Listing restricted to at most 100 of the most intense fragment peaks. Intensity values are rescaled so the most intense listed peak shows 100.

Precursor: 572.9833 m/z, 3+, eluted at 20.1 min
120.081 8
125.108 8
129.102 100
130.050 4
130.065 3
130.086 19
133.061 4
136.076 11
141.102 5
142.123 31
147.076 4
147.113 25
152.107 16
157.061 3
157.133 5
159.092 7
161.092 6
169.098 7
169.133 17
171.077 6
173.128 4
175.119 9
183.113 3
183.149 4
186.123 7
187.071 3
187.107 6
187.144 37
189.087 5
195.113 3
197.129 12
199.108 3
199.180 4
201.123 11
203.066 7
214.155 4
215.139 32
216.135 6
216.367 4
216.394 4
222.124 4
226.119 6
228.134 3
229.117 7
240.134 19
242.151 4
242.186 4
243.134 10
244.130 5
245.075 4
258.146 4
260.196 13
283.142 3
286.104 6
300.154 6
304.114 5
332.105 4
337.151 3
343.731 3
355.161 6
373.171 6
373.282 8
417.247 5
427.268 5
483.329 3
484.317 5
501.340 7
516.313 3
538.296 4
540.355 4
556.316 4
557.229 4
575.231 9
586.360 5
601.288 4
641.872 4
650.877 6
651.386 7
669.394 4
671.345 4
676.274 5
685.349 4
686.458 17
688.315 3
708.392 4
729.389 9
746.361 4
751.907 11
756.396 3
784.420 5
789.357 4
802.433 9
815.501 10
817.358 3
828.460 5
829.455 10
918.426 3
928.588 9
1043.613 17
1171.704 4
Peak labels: y1 147.113 | y2 260.196 | y3 373.282 | y3++ 187.144 | y4 501.340 | y6 686.458 | y6++ 343.731 | y7 815.501 | y8 928.588 | y9 1043.613 | y10 1171.704 | y10++ 586.360 | y11++ 650.877 | y12++ 708.392 | y13++ 751.907 | y14++ 802.433 | b2 215.139 | b7 789.357 | y1-H2O 129.102 | y1-NH3 130.086 | y2-H2O 242.186 | y4-H2O 483.329 | y4-NH3 484.317 | y11-H2O++ 641.872 | b2-H2O 197.129 | int(TSD-H2O) 286.104 | int(LEG) 300.154 | int(TSD) 304.114 | int(DEK-H2O) 355.161 | int(DEK) 373.171 | int(GKQL) 427.268
Assignment: LTSDEKDLEGKQLLK (firm, 99%)
Modifications: none | Elemental formula: C74H129N19O27 | Theoretical neutral mass: 1715.9305 Da | Mass error: -1.4 ppm | Matched intensity: 49% | Backbone bonds with an ion: 13 of 14 | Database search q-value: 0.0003

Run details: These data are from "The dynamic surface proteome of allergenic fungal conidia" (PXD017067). The study profiles surface-exposed and secreted proteins of allergenic fungal conidia by trypsin shaving, comparing the Aspergillus fumigatus surface proteome across growth temperatures and germination stages, and extends the comparison to Alternaria alternata, Penicillium rubens and Cladosporium herbarum. The digestion used trypsin. Instrument: Q Exactive.